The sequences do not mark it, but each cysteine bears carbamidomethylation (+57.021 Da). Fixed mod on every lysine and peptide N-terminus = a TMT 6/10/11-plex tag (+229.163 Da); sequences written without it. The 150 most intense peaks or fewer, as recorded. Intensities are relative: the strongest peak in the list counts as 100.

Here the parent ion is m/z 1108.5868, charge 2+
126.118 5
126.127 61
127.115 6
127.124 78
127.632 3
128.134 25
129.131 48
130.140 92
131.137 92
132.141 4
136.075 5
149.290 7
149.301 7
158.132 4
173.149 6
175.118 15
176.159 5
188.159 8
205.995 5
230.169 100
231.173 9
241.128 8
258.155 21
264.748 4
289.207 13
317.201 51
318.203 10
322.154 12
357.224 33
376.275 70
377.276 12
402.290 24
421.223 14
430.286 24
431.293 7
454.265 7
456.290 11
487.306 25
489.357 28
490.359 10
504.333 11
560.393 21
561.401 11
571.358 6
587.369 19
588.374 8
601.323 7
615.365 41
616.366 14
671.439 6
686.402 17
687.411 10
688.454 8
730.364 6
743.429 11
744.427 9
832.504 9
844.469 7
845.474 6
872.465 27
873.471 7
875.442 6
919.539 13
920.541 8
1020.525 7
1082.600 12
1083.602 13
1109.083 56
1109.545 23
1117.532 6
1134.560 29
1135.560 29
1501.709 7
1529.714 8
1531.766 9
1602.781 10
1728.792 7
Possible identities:
- SIGQAGEFDYSGSQAIK: firm, 99%
Modified residues: only the fixed ones
Elemental formula: C92[13C]8H156N22[15N]2O32
Bonds covered: 14 of 16
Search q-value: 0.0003
Assignments: 126.118 reporter, 126.127 reporter, 127.124 reporter, 128.134 reporter, 129.131 reporter, 130.140 reporter, 131.137 reporter, 132.141 reporter iso1, 136.075 Imm-Y, 230.169 tag ion, 231.173 tag ion iso1, 289.207 a1+, 317.201 b1+, 318.203 b1+ iso1, 376.275 y1+, 377.276 y1+ iso1, 402.290 a2+, 430.286 b2+, 431.293 b2+ iso1, 487.306 b3+, 489.357 y2+, 490.359 y2+ iso1, 560.393 y3+, 561.401 y3+ iso1, 587.369 a4+, 588.374 a4+ iso1, 615.365 b4+, 616.366 b4+ iso1, 686.402 b5+, 687.411 b5+ iso1, 688.454 y4+, 743.429 b6+, 744.427 b6+ iso1, 832.504 y6+, 844.469 a7+, 845.474 a7+ iso1, 872.465 b7+, 873.471 b7+ iso1, 919.539 y7+, 920.541 y7+ iso1, 1082.600 y8+, 1083.602 y8+ iso1, 1117.532 b9-NH3+, 1134.560 b9+, 1135.560 b9+ iso1

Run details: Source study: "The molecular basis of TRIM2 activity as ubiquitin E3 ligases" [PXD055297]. Species listed for the study: Homo sapiens and Mus musculus. Sample conditions: method: TMT isobaric labelling, high pH reversed-phase fractionation, nanoLC-MS/MS DDA; fraction: fraction 11. Proteolysis: trypsin. MS/MS fragmentation: HCD.